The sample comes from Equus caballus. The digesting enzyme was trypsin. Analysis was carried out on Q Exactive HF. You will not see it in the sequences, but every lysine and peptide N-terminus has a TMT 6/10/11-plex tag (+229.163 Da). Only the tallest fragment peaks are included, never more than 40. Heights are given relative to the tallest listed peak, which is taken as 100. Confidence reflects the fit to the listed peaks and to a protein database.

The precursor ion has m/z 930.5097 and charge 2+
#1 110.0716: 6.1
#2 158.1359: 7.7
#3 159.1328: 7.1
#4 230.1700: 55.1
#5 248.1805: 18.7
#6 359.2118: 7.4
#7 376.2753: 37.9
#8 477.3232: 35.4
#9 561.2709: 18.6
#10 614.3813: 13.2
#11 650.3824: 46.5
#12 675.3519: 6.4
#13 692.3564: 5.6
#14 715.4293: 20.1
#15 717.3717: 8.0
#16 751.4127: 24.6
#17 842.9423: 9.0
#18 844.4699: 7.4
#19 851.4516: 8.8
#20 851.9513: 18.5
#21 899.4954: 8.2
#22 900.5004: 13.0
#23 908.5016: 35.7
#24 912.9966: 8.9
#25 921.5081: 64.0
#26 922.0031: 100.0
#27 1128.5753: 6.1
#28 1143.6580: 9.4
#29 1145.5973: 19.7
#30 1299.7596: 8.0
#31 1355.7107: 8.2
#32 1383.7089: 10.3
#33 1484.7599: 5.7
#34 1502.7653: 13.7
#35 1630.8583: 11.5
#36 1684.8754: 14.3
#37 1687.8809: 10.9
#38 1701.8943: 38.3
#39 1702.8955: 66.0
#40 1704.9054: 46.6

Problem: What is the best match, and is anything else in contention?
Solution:
  ESDRVTVETHTK, probability 0.99

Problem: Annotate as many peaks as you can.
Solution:
mz,ion
376.2753,y1
477.3232,y2
614.3813,y3
715.4293,y4
844.4699,y5
1143.6580,y8
1299.7596,y9
650.3824,y9²⁺
751.4127,y11²⁺
359.2118,b1
561.2709,b3
717.3717,b4
1145.5973,b8
1383.7089,b10
692.3564,b10²⁺
1484.7599,b11
1128.5753,b8-NH3
1355.7107,a10
921.5081,p-H2O²⁺
922.0031,p-NH3²⁺
110.0716,Imm-H
230.1700,whole tag

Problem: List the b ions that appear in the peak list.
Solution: b1, b3, b4, b8, b10 and b11.